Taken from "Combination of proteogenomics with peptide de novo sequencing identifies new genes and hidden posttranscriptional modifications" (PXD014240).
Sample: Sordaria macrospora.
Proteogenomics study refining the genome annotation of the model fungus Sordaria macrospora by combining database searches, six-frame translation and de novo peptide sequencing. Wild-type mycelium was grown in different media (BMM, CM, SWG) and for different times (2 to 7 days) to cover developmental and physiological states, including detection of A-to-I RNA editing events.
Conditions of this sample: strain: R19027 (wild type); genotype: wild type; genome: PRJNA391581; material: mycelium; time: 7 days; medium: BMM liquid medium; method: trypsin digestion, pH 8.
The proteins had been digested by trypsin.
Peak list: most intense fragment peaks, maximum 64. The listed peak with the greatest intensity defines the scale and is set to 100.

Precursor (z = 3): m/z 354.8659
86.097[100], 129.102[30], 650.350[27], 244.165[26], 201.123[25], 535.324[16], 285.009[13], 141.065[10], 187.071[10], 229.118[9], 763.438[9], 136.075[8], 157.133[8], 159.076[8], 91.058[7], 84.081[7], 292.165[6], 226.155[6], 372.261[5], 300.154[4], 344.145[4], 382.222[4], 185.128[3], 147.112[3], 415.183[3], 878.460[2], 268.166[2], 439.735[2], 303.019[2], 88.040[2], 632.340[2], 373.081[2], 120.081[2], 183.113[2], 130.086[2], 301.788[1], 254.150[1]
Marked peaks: [(147.112, "y1 +K"), (244.165, "y2 +P"), (372.261, "y3 +K"), (535.324, "y4 +Y"), (268.166, "y4²⁺"), (650.350, "y5 +D"), (763.438, "y6 +L"), (382.222, "y6²⁺"), (878.460, "y7 +D"), (439.735, "y7²⁺"), (185.128, "b2 +IA"), (300.154, "b3 +D"), (129.102, "y1-H2O"), (130.086, "y1-NH3"), (226.155, "y2-H2O"), (632.340, "y5-H2O"), (157.133, "a2"), (159.076, "AD-CO internal"), (187.071, "AD internal"), (201.123, "DL-CO internal"), (229.118, "DL internal"), (292.165, "YK internal"), (344.145, "DLD internal"), (415.183, "ADLD internal"), (84.081, "Imm-K-NH3"), (86.097, "Imm-L/I"), (88.040, "Imm-D"), (136.075, "Imm-Y")]
Match: IADLDYKPK
Match confidence: secure
Precursor error: +0.2 ppm
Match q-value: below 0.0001
Protein's organism: Sordaria macrospora
Residues whose order the peaks leave open: I1-A2